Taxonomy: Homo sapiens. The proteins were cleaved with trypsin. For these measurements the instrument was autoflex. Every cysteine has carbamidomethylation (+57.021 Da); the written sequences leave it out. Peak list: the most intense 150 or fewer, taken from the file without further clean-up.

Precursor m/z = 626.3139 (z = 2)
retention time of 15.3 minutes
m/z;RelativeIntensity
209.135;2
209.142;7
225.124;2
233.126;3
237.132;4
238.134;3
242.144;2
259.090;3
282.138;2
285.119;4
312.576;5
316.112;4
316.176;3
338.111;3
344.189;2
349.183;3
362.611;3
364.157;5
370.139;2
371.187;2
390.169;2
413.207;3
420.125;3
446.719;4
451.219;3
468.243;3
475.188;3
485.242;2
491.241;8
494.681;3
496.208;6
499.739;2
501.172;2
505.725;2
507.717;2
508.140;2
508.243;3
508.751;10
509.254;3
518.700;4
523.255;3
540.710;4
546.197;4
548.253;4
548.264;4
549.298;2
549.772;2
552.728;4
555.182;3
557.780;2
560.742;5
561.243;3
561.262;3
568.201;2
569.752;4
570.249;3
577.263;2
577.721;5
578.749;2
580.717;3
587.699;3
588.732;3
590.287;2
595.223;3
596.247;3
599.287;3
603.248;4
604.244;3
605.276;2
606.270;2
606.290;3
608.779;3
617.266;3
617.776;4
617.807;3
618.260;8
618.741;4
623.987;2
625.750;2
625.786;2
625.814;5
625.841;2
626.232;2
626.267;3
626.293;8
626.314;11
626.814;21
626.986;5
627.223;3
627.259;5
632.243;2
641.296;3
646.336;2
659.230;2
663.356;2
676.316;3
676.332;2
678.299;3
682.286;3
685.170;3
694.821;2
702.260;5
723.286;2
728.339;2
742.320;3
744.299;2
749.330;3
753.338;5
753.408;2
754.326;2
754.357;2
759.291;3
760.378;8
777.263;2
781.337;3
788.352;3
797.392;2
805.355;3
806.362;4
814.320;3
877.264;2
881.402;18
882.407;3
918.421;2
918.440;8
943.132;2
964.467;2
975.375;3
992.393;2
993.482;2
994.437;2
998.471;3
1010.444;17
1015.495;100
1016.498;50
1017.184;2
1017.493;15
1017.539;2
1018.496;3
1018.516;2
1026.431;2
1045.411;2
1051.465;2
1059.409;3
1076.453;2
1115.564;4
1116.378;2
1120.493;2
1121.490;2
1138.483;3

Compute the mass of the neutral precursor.
A neutral mass of 1250.613 Da follows from (m/z − 1.00728) × 2.

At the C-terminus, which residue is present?
R (arginine).

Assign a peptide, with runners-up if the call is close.
HVPLEQMQNR - near certain, 99%

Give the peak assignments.
y8	1015.50
y8 M+1	1016.50
y8 M+2	1017.49
prec^2	626.31
y7	918.44
a2	209.14
b2	237.13
y4	548.26
y8^2	508.24
y7-NH3^2	451.22
PLEQ internal	468.24
y6	805.36
b3-H2O	316.18
y8-NH3	998.47
y8 M+3	1018.50
prec-NH3^2	617.81
y5	676.32
y9^2	557.78
LEQ internal	371.19
y8-NH3^2	499.74

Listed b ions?
b2.

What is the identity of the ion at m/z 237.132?
At m/z 237.132: b2, corresponding to the first 2 residues (HV), charge 1+.